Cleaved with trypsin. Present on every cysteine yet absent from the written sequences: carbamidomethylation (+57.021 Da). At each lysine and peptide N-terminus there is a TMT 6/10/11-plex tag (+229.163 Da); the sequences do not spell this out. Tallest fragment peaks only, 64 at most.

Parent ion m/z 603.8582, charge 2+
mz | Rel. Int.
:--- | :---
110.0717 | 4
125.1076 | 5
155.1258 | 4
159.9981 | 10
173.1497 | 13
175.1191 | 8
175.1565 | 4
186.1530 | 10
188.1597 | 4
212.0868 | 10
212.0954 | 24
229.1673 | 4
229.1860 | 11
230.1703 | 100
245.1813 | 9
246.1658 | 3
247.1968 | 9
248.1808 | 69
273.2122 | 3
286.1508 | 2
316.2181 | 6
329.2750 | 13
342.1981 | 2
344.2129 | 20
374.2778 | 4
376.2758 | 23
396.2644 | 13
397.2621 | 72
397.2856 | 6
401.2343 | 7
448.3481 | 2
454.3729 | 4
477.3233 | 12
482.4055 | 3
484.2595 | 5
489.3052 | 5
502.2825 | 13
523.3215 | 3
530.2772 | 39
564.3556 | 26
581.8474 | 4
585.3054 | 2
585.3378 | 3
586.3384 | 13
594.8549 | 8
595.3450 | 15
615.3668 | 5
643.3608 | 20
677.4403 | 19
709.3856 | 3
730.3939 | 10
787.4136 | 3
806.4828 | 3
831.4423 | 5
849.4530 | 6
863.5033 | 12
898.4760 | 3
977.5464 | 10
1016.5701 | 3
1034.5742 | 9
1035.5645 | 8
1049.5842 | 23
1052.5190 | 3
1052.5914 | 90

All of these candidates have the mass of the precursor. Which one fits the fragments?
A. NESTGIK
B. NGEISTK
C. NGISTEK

B, that is, NGEISTK.

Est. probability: 0.99
Marked peaks:
376.2758: y1
477.3233: y2
564.3556: y3
677.4403: y4
806.4828: y5
863.5033: y6
344.2129: b1
401.2343: b2
530.2772: b3
643.3608: b4
730.3939: b5
831.4423: b6
316.2181: a1
502.2825: a3
615.3668: a4
594.8549: precursor-18^2
595.3450: precursor-17^2
230.1703: whole tag